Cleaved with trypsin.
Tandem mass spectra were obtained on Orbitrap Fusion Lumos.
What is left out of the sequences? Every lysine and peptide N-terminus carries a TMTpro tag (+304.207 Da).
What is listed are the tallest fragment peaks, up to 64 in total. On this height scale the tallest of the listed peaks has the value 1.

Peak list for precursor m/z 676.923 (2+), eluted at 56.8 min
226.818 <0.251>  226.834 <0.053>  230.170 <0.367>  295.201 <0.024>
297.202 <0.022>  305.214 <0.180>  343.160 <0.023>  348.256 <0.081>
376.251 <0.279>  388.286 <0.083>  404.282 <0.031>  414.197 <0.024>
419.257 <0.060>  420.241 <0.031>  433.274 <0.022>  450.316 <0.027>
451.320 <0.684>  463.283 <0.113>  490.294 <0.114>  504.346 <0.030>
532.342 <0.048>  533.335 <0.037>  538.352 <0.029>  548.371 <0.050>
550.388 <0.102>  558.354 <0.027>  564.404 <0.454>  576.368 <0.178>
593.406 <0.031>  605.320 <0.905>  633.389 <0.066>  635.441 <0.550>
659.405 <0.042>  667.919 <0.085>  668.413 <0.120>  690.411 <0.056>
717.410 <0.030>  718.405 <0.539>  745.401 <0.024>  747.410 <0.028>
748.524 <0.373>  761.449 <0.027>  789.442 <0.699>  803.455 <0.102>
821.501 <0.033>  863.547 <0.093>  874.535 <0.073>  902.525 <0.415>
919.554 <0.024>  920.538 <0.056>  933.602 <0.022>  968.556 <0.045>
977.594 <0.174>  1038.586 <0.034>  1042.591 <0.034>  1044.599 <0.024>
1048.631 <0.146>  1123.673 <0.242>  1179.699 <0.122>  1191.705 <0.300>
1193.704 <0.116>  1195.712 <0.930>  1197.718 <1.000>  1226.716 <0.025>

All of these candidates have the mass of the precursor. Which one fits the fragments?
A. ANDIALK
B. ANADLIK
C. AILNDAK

Which one? A, ANDIALK.

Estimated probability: 99%
Marked peaks: y1 = 451.320, y2 = 564.404, y3 = 635.441, y4 = 748.524, y5 = 863.547, y6 = 977.594, b1 = 376.251, b2 = 490.294, b3 = 605.320, b4 = 718.405, b5 = 789.442, b6 = 902.525, a1 = 348.256, a4 = 690.411, a5 = 761.449, a6 = 874.535, p-18^2 = 667.919, p-17^2 = 668.413, internal-NDI = 343.160, internal-NDIA = 414.197, tag ion = 305.214